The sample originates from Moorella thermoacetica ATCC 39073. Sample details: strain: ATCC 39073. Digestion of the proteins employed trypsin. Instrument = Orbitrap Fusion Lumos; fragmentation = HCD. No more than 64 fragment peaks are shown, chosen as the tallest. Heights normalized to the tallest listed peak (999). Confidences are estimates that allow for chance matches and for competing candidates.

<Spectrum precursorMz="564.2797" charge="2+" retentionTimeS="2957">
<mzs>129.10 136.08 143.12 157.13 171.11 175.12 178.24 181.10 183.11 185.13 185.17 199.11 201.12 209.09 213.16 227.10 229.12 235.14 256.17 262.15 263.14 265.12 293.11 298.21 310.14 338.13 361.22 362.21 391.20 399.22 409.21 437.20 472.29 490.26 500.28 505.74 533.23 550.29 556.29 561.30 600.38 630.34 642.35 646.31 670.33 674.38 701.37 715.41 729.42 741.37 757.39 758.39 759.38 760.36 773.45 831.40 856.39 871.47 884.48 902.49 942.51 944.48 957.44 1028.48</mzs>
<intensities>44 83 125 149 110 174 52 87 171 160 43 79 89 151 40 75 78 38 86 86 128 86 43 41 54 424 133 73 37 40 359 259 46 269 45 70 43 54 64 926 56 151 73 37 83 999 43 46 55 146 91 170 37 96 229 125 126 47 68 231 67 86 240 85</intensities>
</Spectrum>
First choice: VATN(+0.98)ANFSFR
Assignment confidence: 90%
Modified residues: deamidation on N4; Molecular formula: C50H74N14O16; Matched intensity: 14%; Bond coverage: 7 of 9; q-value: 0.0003; Order not fixed by the main ion series: F7-F9
Assignments:
- y1, 175.12
- y4, 556.29
- y5, 670.33
- y6, 741.37
- y7, 856.39
- y8, 957.44
- y9, 1028.48
- b2, 171.11
- y9-H2O++, 505.74
- a2, 143.12